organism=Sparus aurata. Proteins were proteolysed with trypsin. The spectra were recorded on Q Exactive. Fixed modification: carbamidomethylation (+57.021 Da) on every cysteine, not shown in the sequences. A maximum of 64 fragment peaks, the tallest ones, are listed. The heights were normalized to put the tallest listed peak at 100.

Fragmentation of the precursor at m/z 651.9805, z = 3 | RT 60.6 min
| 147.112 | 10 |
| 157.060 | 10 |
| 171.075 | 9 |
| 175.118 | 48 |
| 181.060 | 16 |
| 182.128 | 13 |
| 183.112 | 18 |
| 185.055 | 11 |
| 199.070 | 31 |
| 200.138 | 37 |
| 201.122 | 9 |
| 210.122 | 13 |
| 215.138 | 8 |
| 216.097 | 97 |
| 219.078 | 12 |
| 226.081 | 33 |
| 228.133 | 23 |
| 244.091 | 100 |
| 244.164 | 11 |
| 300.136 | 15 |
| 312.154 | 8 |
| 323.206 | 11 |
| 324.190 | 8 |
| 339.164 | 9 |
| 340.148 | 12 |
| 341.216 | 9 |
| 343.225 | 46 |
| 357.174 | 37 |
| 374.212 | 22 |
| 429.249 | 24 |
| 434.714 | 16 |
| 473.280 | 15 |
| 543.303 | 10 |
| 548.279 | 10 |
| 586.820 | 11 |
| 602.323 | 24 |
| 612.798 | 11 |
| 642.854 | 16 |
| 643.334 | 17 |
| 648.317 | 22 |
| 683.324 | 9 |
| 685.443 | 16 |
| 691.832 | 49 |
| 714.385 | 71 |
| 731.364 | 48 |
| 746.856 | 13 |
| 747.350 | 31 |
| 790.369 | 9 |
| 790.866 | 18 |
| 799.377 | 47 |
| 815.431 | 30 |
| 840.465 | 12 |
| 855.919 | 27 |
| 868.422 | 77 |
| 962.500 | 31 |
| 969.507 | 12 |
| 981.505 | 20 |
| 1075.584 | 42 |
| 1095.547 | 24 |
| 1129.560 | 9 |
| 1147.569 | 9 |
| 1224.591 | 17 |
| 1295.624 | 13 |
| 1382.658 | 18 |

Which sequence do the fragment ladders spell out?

Precursor (3+) at m/z 651.9805: neutral mass 1952.920 Da.

y-ion series, C-terminus onward, starting at 19.018 (water plus a proton):
y1 175.118: +156.100 = R
y3 374.212: +199.094 = a mass that would fit A + Q
y4 473.280: +99.068 = V
y5 602.323: +129.043 = E
y6 731.364: +129.041 = E
y7 868.422: +137.058 = H
y8 981.505: +113.083 = L/I
y9 1095.547: +114.042 = N
y10 1224.591: +129.044 = E
y11 1295.624: +71.033 = A
y12 1382.658: +87.034 = S
Step from the final y ion to the whole peptide (MH+): 571.27 = a gap, not read here

The b series goes from the N-terminus, and its starting value is a proton (1.007):
b2 244.091: +243.084 = a mass that would fit D + Q, or E + N, or G + W
b3 357.174: +113.083 = L/I

b 357.174 plus y 1382.658 differs from the neutral mass plus two protons by 215.10 = a mass that would fit N + T, or Q + S

Combined: [243.084]L[215.10]SAENLHEEV[199.094]R. These steps give only the mass of each gap. Mass does not tell L from I, so L stands for either.

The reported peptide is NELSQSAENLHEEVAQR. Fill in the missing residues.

NE weighs 243.086, for the gap of 243.084.
SQ weighs 215.091, for the gap of 215.10.
AQ weighs 199.096, for the gap of 199.094.
Total: 1952.919 Da calculated, 1952.920 Da from the precursor.

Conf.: 0.99
Assigned peaks:
m/z 175.118: y1
m/z 183.112: int. LS-H2O
m/z 201.122: int. LS
m/z 216.097: a2
m/z 226.081: b2-H2O
m/z 244.091: b2
m/z 339.164: b3-H2O
m/z 340.148: b3-NH3
m/z 357.174: b3
m/z 374.212: y3
m/z 434.714: y7(2+)
m/z 473.280: y4
m/z 548.279: y9(2+)
m/z 602.323: y5
m/z 612.798: y10(2+)
m/z 648.317: y11(2+)
m/z 683.324: y12-NH3(2+)
m/z 691.832: y12(2+)
m/z 731.364: y6
m/z 746.856: y13-H2O(2+)
m/z 747.350: y13-NH3(2+)
m/z 790.369: y14-H2O(2+)
m/z 799.377: y14(2+)
m/z 855.919: y15(2+)
m/z 868.422: y7
m/z 981.505: y8
m/z 1095.547: y9
m/z 1224.591: y10
m/z 1295.624: y11
m/z 1382.658: y12
Probably mixed in: QVLFTPATQAAR, charge 2, m/z 651.86; its peaks: b2 228.133, b3 341.216, y7 714.385, y8 815.431, y9 962.500, y10 1075.584